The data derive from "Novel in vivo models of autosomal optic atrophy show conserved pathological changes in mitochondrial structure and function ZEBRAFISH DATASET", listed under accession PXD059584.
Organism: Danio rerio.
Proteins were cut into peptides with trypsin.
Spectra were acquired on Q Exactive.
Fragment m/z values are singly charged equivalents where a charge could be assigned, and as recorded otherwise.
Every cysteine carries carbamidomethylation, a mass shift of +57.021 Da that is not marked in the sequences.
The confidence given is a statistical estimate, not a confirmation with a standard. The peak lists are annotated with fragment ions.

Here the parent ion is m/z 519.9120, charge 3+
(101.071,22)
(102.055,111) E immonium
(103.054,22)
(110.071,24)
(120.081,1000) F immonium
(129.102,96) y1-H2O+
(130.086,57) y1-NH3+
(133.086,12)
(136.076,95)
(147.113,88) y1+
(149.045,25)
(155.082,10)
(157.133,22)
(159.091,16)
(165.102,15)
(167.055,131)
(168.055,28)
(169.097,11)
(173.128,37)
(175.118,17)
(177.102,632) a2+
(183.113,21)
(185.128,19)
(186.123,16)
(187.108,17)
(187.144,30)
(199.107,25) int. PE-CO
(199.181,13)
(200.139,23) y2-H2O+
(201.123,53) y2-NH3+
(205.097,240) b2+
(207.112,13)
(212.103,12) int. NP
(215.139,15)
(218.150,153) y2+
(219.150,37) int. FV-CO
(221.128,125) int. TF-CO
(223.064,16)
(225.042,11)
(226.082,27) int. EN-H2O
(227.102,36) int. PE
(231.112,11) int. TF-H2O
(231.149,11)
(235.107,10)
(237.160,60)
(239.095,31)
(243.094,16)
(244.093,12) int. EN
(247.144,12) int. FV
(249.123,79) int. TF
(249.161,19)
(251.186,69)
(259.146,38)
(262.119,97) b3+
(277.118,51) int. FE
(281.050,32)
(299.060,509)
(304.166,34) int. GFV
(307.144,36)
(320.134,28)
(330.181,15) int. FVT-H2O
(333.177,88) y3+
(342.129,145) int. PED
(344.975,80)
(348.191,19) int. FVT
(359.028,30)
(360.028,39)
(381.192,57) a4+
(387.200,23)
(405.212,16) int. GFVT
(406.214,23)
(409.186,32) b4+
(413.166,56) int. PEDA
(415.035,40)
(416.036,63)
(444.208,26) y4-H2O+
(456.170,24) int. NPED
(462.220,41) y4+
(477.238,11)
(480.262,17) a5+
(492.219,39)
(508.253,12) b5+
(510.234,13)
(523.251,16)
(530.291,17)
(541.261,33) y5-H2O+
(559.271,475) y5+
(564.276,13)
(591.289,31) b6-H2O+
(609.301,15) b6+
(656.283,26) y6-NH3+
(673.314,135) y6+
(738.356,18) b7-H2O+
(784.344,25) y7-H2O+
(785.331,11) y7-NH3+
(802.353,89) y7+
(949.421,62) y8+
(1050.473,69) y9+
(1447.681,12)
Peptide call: GFGFVTFENPEDAK (0.99)
Mods: none
Chemical formula: C72H100N16O23
Calculated monoisotopic mass: 1556.7147 Da
Precursor mass error: -0.4 ppm
Matched intensity: 70%
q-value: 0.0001
From protein: Cold inducible RNA binding protein b isoform X1 (cirbpb, A0AC58IF24)
Protein positions: 47-60
Measured neutral mass: 1556.714 Da